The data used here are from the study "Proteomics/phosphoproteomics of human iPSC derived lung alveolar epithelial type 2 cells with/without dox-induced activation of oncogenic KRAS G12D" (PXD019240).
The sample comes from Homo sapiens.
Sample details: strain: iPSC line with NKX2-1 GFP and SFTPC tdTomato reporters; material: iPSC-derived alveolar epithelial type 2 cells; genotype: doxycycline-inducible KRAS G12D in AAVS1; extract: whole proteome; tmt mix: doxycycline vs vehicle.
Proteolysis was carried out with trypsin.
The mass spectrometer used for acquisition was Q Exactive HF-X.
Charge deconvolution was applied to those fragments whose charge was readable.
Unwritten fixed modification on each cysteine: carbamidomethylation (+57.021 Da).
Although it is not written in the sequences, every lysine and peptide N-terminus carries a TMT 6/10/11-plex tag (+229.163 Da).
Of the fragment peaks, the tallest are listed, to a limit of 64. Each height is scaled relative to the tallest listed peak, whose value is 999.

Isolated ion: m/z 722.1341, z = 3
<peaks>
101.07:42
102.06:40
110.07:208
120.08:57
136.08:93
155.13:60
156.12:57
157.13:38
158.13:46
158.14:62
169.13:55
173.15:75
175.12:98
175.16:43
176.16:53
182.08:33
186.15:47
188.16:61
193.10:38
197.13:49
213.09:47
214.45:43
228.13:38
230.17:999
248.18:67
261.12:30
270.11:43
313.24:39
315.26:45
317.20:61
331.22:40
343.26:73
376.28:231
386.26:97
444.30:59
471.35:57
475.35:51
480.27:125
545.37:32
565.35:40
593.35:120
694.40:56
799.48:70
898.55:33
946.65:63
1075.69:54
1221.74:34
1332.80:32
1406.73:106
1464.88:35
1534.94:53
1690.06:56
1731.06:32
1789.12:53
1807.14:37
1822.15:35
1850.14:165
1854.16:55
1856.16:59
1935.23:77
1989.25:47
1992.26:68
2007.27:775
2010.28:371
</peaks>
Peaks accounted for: tag ion = 230.17, y_1 = 376.28, b_1 = 343.26, y_4 = 946.65, immonium F = 120.08, b_8 = 1690.06, y_5 = 1075.69, b_9 = 1789.12, y_2 = 475.35, a_1 = 315.26, immonium E = 102.06, y_8 = 1464.88, y_9 = 1822.15, b_7 = 1332.80
Possible identities:
#1 LKFLEENKVK, 90%
PTMs: only the fixed ones | Elemental formula: C90[13C]16H178N18[15N]4O24 | Calculated monoisotopic mass: 2163.3803 Da | Mass error: +0.1 ppm | Share of listed intensity explained: 31% | Cleavages seen: 7 of 9 | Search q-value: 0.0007 | Species: Homo sapiens | Measured neutral mass: 2163.380 Da